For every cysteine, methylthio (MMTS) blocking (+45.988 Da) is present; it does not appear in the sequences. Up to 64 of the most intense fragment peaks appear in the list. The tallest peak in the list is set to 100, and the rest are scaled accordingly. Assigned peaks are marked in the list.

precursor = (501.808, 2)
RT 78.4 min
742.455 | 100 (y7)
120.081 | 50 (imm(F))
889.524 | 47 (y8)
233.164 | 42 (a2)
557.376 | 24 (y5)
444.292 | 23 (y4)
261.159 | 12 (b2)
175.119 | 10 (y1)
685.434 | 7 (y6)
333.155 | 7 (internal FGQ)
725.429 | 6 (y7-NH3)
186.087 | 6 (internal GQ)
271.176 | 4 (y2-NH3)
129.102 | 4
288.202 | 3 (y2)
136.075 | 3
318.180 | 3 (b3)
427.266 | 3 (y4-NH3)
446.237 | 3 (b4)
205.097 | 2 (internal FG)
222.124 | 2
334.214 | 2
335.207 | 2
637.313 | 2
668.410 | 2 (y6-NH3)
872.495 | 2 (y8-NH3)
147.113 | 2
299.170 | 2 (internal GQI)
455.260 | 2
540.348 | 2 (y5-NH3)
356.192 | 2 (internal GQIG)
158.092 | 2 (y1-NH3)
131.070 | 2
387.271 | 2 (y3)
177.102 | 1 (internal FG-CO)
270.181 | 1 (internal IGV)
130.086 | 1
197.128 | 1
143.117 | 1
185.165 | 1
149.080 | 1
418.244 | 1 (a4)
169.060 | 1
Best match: IFGQIGVIR
Assignment confidence: 0.99
PTMs: none
Elemental formula: C47H79N13O11
Theoretical neutral mass: 1001.6022 Da
Matched intensity: 93%
Cleavages seen: 8 of 8
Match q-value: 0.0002
From protein: Eukaryotic translation initiation factor 3 subunit B (AXG93_2646s1190, A0A176W7B0)
Protein positions: 95-103
Precursor neutral mass: 1001.601 Da
Order not shown by the fragments: none

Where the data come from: Species: Marchantia polymorpha. Digest: trypsin. The measurements used Orbitrap Exploris 480 as the mass spectrometer and HCD for fragmentation.